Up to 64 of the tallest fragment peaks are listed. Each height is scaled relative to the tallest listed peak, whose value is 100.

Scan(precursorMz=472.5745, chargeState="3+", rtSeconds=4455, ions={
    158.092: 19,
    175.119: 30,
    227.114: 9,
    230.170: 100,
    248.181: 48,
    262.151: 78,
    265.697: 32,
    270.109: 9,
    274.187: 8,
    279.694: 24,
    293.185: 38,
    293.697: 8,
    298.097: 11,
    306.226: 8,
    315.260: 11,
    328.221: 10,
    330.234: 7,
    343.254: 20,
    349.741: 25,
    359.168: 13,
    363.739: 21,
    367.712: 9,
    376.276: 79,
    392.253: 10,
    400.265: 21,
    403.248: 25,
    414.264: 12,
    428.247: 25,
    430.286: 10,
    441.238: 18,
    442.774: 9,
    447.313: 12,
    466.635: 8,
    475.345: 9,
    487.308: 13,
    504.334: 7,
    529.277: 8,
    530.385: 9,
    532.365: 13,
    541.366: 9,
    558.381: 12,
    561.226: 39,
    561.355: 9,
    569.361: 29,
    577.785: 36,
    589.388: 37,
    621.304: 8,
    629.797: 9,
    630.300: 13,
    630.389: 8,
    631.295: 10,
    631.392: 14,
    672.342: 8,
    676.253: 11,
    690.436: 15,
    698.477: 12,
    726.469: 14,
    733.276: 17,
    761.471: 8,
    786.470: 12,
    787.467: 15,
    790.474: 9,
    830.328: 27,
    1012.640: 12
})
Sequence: (+229.16)-ISRPGDSDD(-18.01)SR
ID confidence: strong, 90%
Chemical formula: C54[13C]4H95N18[15N]O22 | Monoisotopic mass: 1414.7004 Da | Intensity explained: 41% | Bond coverage: 9 of 10 | Species: Homo sapiens | Measured neutral mass: 1414.702 Da | Stretches of unproven order: S7-D8
Matched peaks: 158.092 [y1-NH3], 175.119 [y1], 230.170 [intact tag], 262.151 [y2], 270.109 [internal PGD], 293.697 [b3++], 315.260 [a1], 343.254 [b1], 359.168 [y3], 428.247 [b6++], 430.286 [b2], 529.277 [b8++], 561.226 [y5], 569.361 [b3-NH3], 577.785 [b9++], 621.304 [b10++], 676.253 [y6], 733.276 [y7], 830.328 [y8]

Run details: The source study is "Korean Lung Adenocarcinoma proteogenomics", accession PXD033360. Organism: Homo sapiens. Conditions of this sample: material: lung tissue; clinical group: never-smoker lung adenocarcinoma without EGFR or ALK alteration; extract: tryptic peptides, high-pH reversed-phase fraction, global proteome; fraction: 1. Proteins were subjected to digestion with trypsin. Note that the data were acquired on Q Exactive with HCD fragmentation.